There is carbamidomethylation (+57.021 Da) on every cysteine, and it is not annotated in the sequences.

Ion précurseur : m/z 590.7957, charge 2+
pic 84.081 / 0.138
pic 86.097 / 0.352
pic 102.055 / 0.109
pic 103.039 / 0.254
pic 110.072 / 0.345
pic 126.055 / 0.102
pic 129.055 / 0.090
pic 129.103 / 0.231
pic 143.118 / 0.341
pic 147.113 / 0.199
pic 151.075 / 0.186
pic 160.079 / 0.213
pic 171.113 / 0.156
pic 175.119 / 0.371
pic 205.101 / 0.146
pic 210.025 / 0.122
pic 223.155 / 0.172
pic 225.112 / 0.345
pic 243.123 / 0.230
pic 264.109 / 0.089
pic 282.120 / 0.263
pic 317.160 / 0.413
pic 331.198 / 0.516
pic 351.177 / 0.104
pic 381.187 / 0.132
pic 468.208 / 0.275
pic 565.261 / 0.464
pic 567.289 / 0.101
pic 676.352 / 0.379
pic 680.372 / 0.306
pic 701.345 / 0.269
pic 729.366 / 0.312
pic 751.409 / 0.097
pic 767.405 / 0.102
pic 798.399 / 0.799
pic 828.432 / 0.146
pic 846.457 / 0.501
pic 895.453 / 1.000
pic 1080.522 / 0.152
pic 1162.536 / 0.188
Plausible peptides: {"ADVPPPSADPSK": 0.90}
PTMs: none | Molecular formula: C51H81N13O19 | Matched intensity: 37% | Cleavages seen: 5 of 11 | From protein: Suppressor protein STM1 (STM1, P39015) | Taxon: Saccharomyces cerevisiae | Neutral mass: 1179.577 Da
Marked peaks: 84.08 is imm(K-17), 129.10 is y1-18, 147.11 is y1, 331.20 is y3, 351.18 is y7(2+), 468.21 is int. PPSAD, 565.26 is int. PPPSAD, 701.35 is y7, 798.40 is y8, 895.45 is y9

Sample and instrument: Organisms in this study: Chlamydomonas reinhardtii and Saccharomyces cerevisiae. Sample conditions: material: cell lysate; medium: full medium with 2% glucose; extract: GFP-Trap co-immunoprecipitation, on-bead tryptic digest. Digestion was done with trypsin. MS used: Q Exactive HF. The software merged each recognised isotope cluster into one peak at charge 1.